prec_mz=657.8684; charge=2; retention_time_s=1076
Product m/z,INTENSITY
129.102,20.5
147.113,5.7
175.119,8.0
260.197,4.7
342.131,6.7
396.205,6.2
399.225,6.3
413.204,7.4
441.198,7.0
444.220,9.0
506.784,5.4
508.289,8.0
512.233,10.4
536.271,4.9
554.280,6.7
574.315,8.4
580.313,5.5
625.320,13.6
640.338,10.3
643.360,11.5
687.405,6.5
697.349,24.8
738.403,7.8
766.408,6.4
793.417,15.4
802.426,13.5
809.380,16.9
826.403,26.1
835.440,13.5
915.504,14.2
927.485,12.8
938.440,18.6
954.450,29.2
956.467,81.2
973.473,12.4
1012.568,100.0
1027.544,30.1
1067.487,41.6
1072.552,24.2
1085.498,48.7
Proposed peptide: SSKPLDIDALQK (confidence 0.98)
Modified residues: none
Elemental formula: C57H99N15O20
Monoisotopic mass: 1313.7191 Da
Intensity explained: 29%
Bond coverage: 7 of 11
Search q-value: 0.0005
Protein: Cytochrome c peroxidase, mitochondrial (PPAR00522_LOCUS15961, A0A7S0V7B4)
Neutral mass: 1313.722 Da
Order taken from the database: S1-K3, D8-A9, L10-Q11
Annotation: y1-H2O (129.102); y1 (147.113); y9++ (506.784); int PLDID (554.280); y5 (574.315); int PLDIDA (625.320); y6 (687.405); y7 (802.426); y8 (915.504); b9 (927.485); y9 (1012.568)

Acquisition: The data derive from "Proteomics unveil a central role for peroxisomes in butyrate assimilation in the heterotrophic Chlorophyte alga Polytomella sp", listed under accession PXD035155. Source species: Polytomella sp. SAG 198.80. Recorded for this sample: strain: SAG 198.80; material: cells; medium: HAP medium with acetate (1 gC/L); time: exponential growth phase. The peptides come from proteins digested with trypsin. The instrument used was Q Exactive HF.